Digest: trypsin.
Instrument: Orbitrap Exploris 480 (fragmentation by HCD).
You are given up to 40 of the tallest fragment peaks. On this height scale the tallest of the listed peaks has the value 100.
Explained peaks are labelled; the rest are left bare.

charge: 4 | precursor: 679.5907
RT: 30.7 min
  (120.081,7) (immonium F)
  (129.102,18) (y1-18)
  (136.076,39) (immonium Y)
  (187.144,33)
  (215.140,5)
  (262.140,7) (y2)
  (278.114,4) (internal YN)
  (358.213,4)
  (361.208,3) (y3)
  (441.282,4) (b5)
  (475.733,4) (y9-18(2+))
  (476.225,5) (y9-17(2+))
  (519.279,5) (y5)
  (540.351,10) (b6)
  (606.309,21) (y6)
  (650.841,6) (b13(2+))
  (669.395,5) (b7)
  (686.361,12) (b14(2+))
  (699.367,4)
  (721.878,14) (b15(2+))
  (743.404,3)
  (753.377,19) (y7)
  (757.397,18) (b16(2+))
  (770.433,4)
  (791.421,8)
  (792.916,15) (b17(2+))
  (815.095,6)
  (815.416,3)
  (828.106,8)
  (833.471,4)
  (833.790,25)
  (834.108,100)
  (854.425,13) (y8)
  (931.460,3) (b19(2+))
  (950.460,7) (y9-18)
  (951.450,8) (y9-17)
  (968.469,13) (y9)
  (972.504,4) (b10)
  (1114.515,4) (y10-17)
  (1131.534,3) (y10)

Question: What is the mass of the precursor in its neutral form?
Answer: The value is 2714.334 Da, the product of (m/z − 1.00728) and 4.

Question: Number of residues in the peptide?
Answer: Length: 27 residues.

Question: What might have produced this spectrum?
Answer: KVAAAVETSDKEAAAAAYNTFSSAVDK [0.99]

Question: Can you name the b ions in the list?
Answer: b5, b6, b7, b10, b13, b14, b15, b16, b17 and b19.

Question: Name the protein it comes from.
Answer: Small ribosomal subunit protein bS20 (rpsT, B2UM23), residues 34 to 60.

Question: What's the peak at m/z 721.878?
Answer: At m/z 721.878: b15(2+), corresponding to the first 15 residues (KVAAAVETSDKEAAA), charge 2+.